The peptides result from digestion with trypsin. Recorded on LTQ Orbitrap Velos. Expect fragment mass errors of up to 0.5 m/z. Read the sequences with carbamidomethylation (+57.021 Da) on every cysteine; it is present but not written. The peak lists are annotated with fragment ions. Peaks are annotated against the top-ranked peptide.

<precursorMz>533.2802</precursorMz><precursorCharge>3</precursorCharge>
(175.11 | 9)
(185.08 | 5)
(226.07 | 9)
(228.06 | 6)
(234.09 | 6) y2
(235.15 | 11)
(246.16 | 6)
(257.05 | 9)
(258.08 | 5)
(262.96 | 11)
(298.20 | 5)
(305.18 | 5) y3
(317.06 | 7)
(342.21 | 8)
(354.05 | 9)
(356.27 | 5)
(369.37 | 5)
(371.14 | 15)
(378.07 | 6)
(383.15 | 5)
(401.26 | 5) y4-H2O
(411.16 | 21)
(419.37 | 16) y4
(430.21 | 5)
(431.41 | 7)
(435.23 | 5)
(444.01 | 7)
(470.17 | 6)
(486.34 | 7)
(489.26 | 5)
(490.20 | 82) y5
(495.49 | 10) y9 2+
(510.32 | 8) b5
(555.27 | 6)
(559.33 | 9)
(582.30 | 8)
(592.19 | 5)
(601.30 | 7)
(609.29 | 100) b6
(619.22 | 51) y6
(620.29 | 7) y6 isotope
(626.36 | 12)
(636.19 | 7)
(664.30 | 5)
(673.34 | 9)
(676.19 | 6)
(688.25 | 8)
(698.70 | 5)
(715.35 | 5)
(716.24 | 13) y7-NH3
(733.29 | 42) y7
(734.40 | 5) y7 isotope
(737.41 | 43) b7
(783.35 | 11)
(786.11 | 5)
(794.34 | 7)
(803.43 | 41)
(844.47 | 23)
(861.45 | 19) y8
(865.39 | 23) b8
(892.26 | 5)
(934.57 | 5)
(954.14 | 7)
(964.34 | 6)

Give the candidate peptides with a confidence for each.
VPAELVQQNEANASK
Reliability: 99%

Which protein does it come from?
Ribonucleoprotein p18, mitochondrial, putative (CGC20_30055, A0A3S7WTC4), residues 149 to 163.

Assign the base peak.
m/z 609.29 is labelled b6, which refers to the first 6 residues (VPAELV), charge 1+.